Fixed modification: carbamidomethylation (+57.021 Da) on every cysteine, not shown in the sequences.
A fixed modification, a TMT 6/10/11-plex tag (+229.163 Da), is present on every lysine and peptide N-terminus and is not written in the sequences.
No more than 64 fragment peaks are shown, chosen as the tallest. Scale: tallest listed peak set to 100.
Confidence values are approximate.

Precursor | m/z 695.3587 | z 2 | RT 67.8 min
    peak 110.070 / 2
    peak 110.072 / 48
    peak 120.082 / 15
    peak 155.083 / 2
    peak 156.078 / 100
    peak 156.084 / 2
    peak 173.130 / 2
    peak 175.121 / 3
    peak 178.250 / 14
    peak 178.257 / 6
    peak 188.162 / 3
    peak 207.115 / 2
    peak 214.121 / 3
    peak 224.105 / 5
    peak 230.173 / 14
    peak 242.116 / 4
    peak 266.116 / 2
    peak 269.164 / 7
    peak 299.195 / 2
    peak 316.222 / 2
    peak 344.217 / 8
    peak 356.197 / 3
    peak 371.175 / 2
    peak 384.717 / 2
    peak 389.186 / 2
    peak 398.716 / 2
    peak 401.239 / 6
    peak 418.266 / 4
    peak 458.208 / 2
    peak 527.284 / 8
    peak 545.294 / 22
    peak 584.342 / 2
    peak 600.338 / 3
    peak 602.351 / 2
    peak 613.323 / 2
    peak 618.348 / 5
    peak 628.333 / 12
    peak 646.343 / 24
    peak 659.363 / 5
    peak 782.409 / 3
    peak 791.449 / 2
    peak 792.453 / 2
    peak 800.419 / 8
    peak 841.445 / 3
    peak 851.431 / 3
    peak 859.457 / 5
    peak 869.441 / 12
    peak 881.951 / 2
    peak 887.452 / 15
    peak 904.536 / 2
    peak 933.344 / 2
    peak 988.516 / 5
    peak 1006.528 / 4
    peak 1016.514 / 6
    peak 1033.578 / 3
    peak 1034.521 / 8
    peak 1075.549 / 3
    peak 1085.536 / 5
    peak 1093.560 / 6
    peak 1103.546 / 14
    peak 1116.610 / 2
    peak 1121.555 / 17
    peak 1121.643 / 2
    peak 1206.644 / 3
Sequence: no peptide assigned

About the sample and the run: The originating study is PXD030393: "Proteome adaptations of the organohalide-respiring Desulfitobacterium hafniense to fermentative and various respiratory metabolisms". The specimen is from Desulfitobacterium hafniense DCB-2. Sample details: strain: DCB-2; material: cells; extract: OFF-Gel peptide fraction; fraction: 10. For digestion, trypsin was used. The measurements used Orbitrap Fusion Lumos as the mass spectrometer and HCD for fragmentation.